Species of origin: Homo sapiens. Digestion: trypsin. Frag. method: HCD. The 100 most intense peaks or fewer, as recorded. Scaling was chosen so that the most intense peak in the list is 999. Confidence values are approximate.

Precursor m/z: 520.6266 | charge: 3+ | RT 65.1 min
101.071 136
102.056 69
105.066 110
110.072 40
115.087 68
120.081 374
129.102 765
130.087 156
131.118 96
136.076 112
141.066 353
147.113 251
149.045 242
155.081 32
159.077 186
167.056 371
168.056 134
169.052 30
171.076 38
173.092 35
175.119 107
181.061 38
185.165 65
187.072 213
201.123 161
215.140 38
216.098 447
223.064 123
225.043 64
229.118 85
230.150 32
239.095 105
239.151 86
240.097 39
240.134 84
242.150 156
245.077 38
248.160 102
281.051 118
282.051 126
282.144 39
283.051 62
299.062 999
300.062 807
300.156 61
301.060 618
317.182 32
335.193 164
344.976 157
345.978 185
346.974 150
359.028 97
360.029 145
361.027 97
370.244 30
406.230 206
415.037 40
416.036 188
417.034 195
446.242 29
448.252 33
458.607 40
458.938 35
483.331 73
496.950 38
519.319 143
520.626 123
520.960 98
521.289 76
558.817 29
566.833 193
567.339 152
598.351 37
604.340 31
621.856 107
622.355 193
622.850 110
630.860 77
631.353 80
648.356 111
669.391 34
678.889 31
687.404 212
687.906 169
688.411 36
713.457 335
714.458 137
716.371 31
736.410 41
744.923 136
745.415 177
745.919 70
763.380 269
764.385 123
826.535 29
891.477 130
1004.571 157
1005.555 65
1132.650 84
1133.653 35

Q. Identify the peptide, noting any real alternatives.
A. ADLQKLKDELASTK (99%)

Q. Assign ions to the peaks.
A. immonium Q = 101.07 | immonium E = 102.06 | y(1)-H2O = 129.10 | y(1)-NH3 = 130.09 | y(1) = 147.11 | a(2) = 159.08 | b(2) = 187.07 | y(2)-H2O = 230.15 | y(2) = 248.16 | b(3)-H2O = 282.14 | b(3) = 300.16 | y(3)-H2O = 317.18 | y(3) = 335.19 | internal LQK = 370.24 | y(4) = 406.23 | y(8)^2 = 446.24 | b(8)-NH3^2 = 448.25 | y(12)^3 = 458.61 | y(12)^3 M+1 = 458.94 | internal LQKL = 483.33 | y(13)^3 = 496.95 | precursor^3 = 520.63 | precursor^3 M+1 = 520.96 | y(10)^2 = 566.83 | y(10)^2 M+1 = 567.34 | b(11)-H2O^2 = 604.34 | y(11)-H2O^2 = 621.86 | y(11)-NH3^2 = 622.36 | y(11)^2 = 630.86 | y(6) = 648.36 | b(6) = 669.39 | y(12)-NH3^2 = 678.89 | y(12)^2 = 687.40 | y(12)^2 M+1 = 687.91 | y(12)^2 M+2 = 688.41 | y(13)-NH3^2 = 736.41 | y(13)^2 = 744.92 | y(7) = 763.38 | y(7) M+1 = 764.39 | y(8) = 891.48 | y(9) = 1004.57 | y(10) = 1132.65 | y(10) M+1 = 1133.65